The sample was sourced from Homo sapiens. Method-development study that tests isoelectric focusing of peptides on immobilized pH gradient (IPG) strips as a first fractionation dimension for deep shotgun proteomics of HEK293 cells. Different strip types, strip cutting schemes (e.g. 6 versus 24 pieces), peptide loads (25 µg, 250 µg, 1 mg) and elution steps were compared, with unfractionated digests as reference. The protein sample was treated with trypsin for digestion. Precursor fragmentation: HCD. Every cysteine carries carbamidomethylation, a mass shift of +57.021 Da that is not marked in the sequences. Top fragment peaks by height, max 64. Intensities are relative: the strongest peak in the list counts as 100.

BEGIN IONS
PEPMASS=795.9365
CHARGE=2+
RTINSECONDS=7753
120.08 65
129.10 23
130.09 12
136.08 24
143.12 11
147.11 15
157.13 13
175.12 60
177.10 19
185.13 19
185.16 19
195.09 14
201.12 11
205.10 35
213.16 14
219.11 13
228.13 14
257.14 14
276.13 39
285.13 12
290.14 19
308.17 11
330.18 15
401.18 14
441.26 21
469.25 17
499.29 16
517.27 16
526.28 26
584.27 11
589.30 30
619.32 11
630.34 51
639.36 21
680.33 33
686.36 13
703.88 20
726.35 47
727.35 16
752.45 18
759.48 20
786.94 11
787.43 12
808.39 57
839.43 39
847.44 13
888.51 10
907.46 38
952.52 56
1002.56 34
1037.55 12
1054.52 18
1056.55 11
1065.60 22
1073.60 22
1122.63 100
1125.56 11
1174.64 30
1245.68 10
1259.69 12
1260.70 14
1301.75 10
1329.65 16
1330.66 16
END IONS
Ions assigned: {"y1": 175.12, "y2": 290.14, "y5": 589.30, "y6": 726.35, "y7": 839.43, "y8": 952.52, "y9": 1065.60, "y10": 1122.63, "y11": 1259.69, "y11^2": 630.34, "y12^2": 703.88, "b2": 185.13, "b4": 469.25, "b5": 526.28, "b6": 639.36, "b7": 752.45, "b12": 1301.75, "y3-18": 401.18, "a2": 157.13, "a4": 441.26, "prec-18^2": 786.94, "prec-17^2": 787.43, "internal-HG": 195.09, "internal-AF": 219.11, "internal-FH-28": 257.14, "internal-FH": 285.13, "internal-HGI": 308.17, "imm F": 120.08}
Possible peptides:
1. LAFHGILLHGLEDR [99%]
Formula: C73H115N21O19; Theoretical neutral mass: 1589.8678 Da; Precursor mass error: -5.9 ppm; Backbone bonds with an ion: 10 of 13; Stretches of unproven order: L1-A2, G10-E12